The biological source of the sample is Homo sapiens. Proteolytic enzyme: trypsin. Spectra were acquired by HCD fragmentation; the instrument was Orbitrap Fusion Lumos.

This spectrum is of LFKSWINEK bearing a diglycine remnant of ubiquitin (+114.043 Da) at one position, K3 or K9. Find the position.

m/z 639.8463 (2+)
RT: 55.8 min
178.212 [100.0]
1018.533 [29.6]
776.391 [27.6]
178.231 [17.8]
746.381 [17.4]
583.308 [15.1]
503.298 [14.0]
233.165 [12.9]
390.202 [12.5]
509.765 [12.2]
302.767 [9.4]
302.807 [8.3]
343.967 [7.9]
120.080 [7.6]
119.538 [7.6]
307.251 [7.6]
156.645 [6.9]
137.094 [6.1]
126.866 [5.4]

The modified site is K3, giving LFK[GG]SWINEK. The modification must be on K3, not on K9, to fit b3 at 503.298 and y6 at 776.391.

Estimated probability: 99%
Matched peaks: {"120.080": "immonium F", "233.165": "a2", "390.202": "y3", "503.298": "b3", "509.765": "y7 2+", "583.308": "y8 2+", "776.391": "y6", "1018.533": "y7"}